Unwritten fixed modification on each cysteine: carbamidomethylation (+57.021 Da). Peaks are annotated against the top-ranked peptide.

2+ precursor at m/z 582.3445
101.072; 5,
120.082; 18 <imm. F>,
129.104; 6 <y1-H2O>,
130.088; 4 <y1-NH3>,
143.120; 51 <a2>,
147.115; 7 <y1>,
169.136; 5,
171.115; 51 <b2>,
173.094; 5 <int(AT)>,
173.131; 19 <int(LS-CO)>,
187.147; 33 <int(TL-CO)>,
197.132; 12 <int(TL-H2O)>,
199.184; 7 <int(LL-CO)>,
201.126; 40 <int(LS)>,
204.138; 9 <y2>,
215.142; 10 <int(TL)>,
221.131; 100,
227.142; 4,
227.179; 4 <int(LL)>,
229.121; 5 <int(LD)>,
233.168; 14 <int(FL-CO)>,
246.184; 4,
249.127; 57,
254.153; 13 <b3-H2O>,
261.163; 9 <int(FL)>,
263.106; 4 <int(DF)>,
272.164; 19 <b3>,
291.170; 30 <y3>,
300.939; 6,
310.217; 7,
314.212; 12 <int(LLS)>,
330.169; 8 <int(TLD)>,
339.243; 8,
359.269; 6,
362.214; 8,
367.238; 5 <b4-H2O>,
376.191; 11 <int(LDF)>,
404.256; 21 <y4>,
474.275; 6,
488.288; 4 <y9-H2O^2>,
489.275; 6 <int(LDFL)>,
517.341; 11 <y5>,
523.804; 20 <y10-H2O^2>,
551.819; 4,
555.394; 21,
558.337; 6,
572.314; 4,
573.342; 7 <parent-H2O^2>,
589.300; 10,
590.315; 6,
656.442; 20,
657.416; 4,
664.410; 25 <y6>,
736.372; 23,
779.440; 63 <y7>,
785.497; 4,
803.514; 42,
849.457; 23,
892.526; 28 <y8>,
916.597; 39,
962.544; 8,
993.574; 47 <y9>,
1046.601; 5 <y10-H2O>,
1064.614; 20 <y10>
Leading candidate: VATLDFLLSGK (firm, 99%)
Theoretical neutral mass: 1162.6598 Da | Backbone bonds with an ion: 10 of 10 | Source protein: Transcription-repair-coupling factor (mfd, A0AAW8R9C1) | Position in protein: 103-113 | Neutral mass: 1162.674 Da

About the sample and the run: Conditions of this sample: material: bacterial cells; medium: meat simulation medium; time: exponential growth phase. Cleaved with trypsin. Instrument and fragmentation method: Q Exactive HF-X, HCD.